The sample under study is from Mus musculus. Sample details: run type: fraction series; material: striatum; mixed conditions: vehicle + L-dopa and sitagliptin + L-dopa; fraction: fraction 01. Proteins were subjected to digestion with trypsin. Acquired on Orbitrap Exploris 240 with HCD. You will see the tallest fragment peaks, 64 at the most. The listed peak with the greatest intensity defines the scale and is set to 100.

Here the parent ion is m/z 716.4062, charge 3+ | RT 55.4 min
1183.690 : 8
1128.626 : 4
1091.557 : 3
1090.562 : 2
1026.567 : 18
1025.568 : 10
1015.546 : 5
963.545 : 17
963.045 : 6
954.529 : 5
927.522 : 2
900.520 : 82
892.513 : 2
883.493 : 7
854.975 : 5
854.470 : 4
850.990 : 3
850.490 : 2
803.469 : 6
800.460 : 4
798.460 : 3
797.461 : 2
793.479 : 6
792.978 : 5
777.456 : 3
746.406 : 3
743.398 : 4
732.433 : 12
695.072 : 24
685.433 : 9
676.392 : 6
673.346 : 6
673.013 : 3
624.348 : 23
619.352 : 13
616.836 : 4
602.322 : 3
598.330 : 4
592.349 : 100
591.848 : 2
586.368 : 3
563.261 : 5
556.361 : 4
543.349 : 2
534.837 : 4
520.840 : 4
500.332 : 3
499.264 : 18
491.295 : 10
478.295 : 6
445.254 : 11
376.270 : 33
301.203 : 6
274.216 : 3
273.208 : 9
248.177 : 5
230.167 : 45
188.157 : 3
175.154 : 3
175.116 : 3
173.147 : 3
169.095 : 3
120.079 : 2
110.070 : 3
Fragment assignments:
ion	m/z
y1	376.27
y2	491.30
y3	619.35
y4	732.43
y5	803.47
y6	900.52
y7	1015.55
y8	1128.63
y10++	792.98
y11++	850.49
b1	301.20
b3	563.26
b7++	624.35
y3-NH3	602.32
y6-NH3	883.49
b3-CH4SO	499.26
b4-CH4SO	598.33
b7-CH4SO	1183.69
a1	273.21
precursor-CH4SO+++	695.07
internal K(+229.16)LD	586.37
internal DVK(+229.16)L	685.43
tag ion	230.17
y10++ isotope	793.48
y11++ isotope	850.99
Peptide: (+229.16)-AM(+15.99)DVK(+229.16)LDPALQDK(+229.16)
Confidence: confident, 99%
Other candidates: none in contention
Precursor mass error: -14.4 ppm | Bond coverage: 11 of 12 | Measured neutral mass: 2146.197 Da